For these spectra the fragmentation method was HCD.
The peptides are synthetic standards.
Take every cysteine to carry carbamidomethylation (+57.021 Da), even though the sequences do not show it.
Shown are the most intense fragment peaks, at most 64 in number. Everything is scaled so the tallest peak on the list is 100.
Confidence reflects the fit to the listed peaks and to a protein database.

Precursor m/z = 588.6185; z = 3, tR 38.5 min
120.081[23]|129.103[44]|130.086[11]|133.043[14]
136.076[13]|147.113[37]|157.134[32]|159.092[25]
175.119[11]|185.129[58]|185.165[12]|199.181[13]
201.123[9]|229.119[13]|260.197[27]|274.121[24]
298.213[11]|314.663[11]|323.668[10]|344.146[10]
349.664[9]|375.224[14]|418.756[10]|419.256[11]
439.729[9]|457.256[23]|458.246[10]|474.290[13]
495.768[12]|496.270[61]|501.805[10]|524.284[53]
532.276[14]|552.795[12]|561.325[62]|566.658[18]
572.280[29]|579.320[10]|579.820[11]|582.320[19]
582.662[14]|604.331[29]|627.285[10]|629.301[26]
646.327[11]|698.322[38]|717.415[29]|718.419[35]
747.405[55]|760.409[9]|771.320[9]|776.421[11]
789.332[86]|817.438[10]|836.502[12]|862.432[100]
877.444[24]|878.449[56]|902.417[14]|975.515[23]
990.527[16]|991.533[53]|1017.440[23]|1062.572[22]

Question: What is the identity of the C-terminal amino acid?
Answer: Lysine [K].

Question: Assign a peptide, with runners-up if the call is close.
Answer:
1) RNSVDGCIDWSVDLK: high, 99%

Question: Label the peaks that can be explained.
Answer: y1-H2O at 129.10; y1-NH3 at 130.09; Imm-C(cam) at 133.04; y1 at 147.11; Imm-W at 159.09; y2 at 260.20; y3 at 375.22; b4 at 457.26; y4 at 474.29; y5 at 561.33; b5 at 572.28; b6 at 629.30; y6 at 747.41; b7-H2O at 771.32; b7 at 789.33; y7 at 862.43; b8 at 902.42; y8 at 975.52; b9 at 1017.44

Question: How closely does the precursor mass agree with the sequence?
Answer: The mass error is +1.6 ppm, as the calculated m/z is 588.6176.